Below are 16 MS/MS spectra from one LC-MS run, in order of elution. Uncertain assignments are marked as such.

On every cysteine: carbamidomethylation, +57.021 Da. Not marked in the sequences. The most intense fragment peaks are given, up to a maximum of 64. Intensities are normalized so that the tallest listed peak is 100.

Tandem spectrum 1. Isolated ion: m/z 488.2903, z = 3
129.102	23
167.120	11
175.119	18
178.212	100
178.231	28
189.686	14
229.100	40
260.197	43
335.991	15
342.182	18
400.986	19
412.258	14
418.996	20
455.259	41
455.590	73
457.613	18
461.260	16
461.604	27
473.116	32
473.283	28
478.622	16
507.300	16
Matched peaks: none made
Top hit: not identified

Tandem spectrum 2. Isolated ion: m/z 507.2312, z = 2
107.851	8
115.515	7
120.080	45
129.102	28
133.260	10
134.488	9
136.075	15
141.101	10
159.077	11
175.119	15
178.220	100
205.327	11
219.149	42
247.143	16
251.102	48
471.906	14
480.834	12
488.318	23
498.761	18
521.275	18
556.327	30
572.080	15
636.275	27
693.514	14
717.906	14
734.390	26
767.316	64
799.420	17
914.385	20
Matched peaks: 120.080 -> Imm-F; 129.102 -> y1-18; 219.149 -> a2; 247.143 -> b2; 636.275 -> y5; 767.316 -> y6; 914.385 -> y7
Top hit: VFMNCQSK
Certainty: moderate, 80%
Also possible: none found

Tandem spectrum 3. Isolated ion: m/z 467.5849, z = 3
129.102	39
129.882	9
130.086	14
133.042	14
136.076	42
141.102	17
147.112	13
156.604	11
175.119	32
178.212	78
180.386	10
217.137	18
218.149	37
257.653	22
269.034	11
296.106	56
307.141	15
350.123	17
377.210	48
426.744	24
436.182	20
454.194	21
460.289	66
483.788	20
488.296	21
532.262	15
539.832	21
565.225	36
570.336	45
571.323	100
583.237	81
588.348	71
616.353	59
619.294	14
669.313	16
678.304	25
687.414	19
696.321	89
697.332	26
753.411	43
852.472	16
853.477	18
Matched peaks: none made
Top hit: no confident match

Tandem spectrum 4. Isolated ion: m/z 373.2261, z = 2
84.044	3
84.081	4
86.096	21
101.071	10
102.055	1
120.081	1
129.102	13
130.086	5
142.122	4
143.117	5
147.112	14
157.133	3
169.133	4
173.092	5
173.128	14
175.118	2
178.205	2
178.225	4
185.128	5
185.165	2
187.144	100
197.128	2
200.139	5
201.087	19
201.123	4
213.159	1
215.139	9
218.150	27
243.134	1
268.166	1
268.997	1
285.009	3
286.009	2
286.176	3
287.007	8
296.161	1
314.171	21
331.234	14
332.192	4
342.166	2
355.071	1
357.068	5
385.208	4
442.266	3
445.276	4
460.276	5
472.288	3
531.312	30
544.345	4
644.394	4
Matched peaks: 84.044 -> Imm-E-18; 84.081 -> Imm-K-17; 86.096 -> Imm-L/I; 102.055 -> Imm-E; 129.102 -> y1-18; 130.086 -> y1-17; 147.112 -> y1; 157.133 -> int. LA-28; 173.092 -> int. AE-28; 185.128 -> int. LA; 187.144 -> a2; 197.128 -> b2-18; 200.139 -> y2-18; 201.087 -> int. AE; 201.123 -> y2-17; 215.139 -> b2; 218.150 -> y2; 243.134 -> int. EI; 268.166 -> b3-18; 286.176 -> b3; 296.161 -> int. LAE-18; 314.171 -> int. LAE; 331.234 -> y3; 385.208 -> int. AEIA; 442.266 -> y4-18; 460.276 -> y4; 531.312 -> y5; 644.394 -> y6
Top hit: TLAEIAK
Certainty: strong, 95%
Also possible: none found
PTMs: none; Share of listed intensity explained: 80%

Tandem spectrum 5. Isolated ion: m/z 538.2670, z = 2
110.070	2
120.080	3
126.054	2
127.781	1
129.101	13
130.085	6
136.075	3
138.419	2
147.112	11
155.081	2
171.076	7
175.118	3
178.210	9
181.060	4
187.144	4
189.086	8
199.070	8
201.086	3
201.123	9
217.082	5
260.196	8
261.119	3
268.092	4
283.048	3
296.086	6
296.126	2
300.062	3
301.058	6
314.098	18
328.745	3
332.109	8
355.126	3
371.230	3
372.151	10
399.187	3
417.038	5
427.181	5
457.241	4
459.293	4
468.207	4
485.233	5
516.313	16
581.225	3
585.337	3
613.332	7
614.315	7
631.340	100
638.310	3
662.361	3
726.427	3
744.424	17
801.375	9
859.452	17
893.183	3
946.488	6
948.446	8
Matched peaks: 129.101 -> y1-18; 130.085 -> y1-17; 147.112 -> y1; 189.086 -> a2; 199.070 -> b2-18; 201.123 -> int. SL; 217.082 -> b2; 260.196 -> y2; 372.151 -> int. EQN; 427.181 -> b4-18; 485.233 -> int. EQNL; 613.332 -> y5-18; 614.315 -> y5-17; 631.340 -> y5; 859.452 -> y7; 946.488 -> y8
Top hit: ESLDEQNLK
Certainty: weak, 45%
Also possible: ESLEDQNLK [very weak, 15%]

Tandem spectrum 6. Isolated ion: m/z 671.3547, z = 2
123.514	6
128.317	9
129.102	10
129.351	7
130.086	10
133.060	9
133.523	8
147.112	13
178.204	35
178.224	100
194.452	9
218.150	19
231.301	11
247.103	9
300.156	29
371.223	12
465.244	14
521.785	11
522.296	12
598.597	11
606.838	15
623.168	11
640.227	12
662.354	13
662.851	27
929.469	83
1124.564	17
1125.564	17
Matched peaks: 129.102 -> y1-18; 130.086 -> y1-17; 147.112 -> y1; 218.150 -> y2; 300.156 -> b3; 465.244 -> y8(2+); 521.785 -> y9(2+); 606.838 -> y11(2+); 662.354 -> prec-18(2+); 662.851 -> prec-17(2+); 929.469 -> y8; 1124.564 -> b10; 1125.564 -> b10+i
Top hit: EGILPERAEEAK
Certainty: strong, 90%
Also possible: none found
PTMs: none; Share of listed intensity explained: 51%

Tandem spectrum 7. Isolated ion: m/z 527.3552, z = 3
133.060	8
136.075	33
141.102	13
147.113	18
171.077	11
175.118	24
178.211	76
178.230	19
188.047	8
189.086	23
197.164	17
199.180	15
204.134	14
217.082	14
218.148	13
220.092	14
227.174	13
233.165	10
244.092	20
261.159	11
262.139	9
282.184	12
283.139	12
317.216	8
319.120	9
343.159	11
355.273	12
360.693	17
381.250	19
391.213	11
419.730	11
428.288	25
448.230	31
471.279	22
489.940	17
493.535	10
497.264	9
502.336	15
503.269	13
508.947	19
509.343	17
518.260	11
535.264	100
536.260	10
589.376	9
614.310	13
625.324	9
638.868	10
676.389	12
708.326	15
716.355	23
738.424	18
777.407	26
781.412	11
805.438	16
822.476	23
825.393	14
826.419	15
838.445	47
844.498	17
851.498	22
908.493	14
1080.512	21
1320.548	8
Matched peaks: none made
Top hit: unassigned

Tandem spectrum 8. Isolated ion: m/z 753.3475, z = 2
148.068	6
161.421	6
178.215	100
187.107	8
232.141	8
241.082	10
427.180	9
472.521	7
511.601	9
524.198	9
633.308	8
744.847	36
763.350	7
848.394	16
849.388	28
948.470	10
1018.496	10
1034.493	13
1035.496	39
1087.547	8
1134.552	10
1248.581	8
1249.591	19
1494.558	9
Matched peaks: none made
Top hit: none found

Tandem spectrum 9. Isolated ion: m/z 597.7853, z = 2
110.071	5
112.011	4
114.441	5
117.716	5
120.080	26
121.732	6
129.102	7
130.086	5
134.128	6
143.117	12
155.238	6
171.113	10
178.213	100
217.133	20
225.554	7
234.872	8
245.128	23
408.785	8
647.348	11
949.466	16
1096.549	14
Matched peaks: none made
Top hit: none found

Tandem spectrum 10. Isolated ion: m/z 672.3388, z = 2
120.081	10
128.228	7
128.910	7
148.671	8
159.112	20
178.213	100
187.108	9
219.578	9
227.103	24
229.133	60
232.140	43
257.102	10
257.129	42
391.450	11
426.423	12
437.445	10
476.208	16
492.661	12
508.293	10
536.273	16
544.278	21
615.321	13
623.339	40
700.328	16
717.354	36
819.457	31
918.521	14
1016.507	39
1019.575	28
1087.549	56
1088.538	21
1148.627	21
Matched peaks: none made
Top hit: no peptide assigned

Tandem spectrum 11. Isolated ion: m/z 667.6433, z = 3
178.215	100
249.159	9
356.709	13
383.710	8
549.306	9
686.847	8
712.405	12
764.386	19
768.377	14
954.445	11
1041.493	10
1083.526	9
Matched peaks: 249.159 -> a2; 768.377 -> y6; 954.445 -> y8; 1041.493 -> y9
Top hit: LYKYDYNSGEELESYK
Certainty: weak, 60%
Also possible: none found

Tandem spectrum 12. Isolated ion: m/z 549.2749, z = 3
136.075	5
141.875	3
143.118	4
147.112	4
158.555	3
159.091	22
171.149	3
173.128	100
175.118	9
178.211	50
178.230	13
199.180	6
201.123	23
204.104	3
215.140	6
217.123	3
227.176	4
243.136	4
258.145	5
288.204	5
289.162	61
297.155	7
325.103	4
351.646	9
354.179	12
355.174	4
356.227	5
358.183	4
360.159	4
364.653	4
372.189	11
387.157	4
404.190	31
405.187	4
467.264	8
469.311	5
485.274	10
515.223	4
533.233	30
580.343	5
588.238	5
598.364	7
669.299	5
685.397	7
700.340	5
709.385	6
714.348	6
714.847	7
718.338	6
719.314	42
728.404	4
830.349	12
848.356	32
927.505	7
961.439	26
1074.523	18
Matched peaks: none made
Top hit: no reliable match

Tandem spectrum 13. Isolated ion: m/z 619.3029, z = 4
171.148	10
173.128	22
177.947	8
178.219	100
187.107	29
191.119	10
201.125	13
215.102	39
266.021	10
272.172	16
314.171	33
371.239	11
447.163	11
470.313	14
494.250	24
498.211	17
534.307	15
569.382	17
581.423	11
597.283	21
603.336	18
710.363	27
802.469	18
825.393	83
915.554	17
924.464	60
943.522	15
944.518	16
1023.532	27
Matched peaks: none made
Top hit: no reliable match

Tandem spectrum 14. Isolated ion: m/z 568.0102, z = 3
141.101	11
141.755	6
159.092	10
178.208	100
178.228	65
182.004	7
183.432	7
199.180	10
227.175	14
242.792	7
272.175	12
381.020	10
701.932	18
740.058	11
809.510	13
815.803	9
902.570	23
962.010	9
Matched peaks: none made
Top hit: unassigned

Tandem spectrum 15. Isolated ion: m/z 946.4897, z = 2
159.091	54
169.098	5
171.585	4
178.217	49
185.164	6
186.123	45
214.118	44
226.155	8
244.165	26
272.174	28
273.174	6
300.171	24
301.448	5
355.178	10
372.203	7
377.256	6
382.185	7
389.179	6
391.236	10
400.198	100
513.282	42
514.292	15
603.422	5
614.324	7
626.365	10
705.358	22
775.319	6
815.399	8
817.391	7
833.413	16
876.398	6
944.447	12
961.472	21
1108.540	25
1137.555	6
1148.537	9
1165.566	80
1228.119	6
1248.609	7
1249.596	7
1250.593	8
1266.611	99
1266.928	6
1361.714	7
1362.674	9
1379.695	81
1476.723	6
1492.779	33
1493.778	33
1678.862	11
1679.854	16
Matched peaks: 272.174 -> y2; 513.282 -> b3; 514.292 -> y4; 1137.555 -> b10; 1362.674 -> y14-17; 1379.695 -> y14
Top hit: K(gg)NRAGSPSPQPSGELPR
Certainty: very weak, 30%
Also possible: none found

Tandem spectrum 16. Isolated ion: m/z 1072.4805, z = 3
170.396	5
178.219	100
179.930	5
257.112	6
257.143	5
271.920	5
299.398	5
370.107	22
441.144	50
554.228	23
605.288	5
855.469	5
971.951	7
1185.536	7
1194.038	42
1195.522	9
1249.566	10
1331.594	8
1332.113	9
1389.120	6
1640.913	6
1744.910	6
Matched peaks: none made
Top hit: unidentified

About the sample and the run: The sample under study is from Homo sapiens. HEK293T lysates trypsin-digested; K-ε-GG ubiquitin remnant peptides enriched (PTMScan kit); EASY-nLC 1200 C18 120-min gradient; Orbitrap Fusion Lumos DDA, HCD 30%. Sample conditions: strain: HEK293T; material: cells; genotype: mysterin RING finger and ATPase mutant (H4014N/K2426A/K2775A) overexpression; extract: K-ε-GG ubiquitin remnant peptide enrichment. The protein sample was treated with trypsin for digestion. The spectra come from Orbitrap Fusion Lumos, and fragmentation was by HCD.